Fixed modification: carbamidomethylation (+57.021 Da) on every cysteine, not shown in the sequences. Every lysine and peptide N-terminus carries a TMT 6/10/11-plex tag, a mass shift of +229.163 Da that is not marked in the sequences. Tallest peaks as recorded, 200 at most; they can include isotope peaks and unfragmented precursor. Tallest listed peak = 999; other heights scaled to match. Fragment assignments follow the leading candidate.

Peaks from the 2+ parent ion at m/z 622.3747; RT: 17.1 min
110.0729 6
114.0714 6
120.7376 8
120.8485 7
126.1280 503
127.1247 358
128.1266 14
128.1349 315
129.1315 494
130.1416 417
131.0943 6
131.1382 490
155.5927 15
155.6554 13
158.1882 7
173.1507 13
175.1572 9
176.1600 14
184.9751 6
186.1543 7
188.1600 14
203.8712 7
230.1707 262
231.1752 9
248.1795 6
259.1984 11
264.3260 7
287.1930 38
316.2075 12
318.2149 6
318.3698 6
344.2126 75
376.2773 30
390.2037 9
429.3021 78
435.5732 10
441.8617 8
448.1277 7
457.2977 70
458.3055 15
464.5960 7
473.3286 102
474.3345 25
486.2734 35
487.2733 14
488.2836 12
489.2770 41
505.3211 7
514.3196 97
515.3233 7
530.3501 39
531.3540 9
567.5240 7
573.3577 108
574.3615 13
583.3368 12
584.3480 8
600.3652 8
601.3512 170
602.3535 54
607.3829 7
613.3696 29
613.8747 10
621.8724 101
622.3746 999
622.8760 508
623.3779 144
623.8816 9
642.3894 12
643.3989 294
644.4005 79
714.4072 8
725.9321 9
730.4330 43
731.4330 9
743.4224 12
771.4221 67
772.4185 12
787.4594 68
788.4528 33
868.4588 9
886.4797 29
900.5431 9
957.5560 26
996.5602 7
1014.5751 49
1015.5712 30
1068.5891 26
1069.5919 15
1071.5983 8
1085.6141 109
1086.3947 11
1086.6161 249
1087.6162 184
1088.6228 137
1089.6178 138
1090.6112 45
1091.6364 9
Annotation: 376.28 y1, 473.33 y2, 530.35 y3, 643.40 y4, 730.43 y5, 787.46 y6, 900.54 y7, 957.56 y8, 287.19 b1, 344.21 b2, 457.30 b3, 514.32 b4, 601.35 b5, 714.41 b6, 771.42 b7, 583.34 b5-18, 259.20 a1, 429.30 a3, 573.36 a5, 743.42 a7, 613.37 prec-18^2, 622.37 prec^2, 230.17 cleaved tag, 126.13 reporter, 127.12 reporter, 128.13 reporter, 128.13 reporter, 129.13 reporter, 130.14 reporter, 131.14 reporter, 231.18 cleaved tag iso1, 458.31 b3 iso1, 474.33 y2 iso1, 515.32 b4 iso1, 531.35 y3 iso1, 574.36 a5 iso1, 602.35 b5 iso1, 613.87 prec-18^2 iso1, 622.88 prec^2 iso1, 623.38 prec^2 iso2, 623.88 prec^2 iso3, 644.40 y4 iso1, 731.43 y5 iso1, 772.42 b7 iso1
Best match: GGLGSP(ox)GPK (0.90)
Mods: oxidation on P6 | Formula: C49[13C]8H96N12[15N]2O16 | Error: +0.9 ppm | Cleavages seen: 8 of 8 | Measured neutral mass: 1242.735 Da | Order taken from the database: none

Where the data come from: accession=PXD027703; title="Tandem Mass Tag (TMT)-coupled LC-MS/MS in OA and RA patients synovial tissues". The material is from Homo sapiens. Proteolysis: trypsin. The peptide ions were fragmented by HCD; the mass spectrometer was Q Exactive.